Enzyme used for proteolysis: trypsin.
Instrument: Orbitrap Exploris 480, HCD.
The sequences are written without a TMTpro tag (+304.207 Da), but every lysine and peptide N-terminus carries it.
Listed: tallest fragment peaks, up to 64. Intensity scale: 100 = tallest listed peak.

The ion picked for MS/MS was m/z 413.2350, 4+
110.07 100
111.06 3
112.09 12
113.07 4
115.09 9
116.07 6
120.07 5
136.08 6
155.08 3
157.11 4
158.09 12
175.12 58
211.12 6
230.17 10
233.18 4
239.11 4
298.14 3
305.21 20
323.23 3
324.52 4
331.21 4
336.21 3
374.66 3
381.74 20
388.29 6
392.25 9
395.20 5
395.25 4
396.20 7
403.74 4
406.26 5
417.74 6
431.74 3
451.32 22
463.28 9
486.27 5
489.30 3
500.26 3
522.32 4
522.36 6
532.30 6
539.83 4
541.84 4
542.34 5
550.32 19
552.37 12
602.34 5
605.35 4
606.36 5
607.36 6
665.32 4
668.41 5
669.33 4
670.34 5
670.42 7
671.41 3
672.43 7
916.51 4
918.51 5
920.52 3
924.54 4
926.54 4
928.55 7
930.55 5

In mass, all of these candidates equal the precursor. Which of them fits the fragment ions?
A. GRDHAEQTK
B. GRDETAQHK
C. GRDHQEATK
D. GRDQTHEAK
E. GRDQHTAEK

Answer: D
Matching the b and y ions to the spectrum gives 2 for A, 1 for B, 2 for C, 4 for D and 2 for E.

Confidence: near certain
Peak labels: 110.07: immonium H | 112.09: immonium R-NH3 | 305.21: intact tag | 431.74: b5++ | 451.32: y1 | 500.26: b6++ | 522.36: y2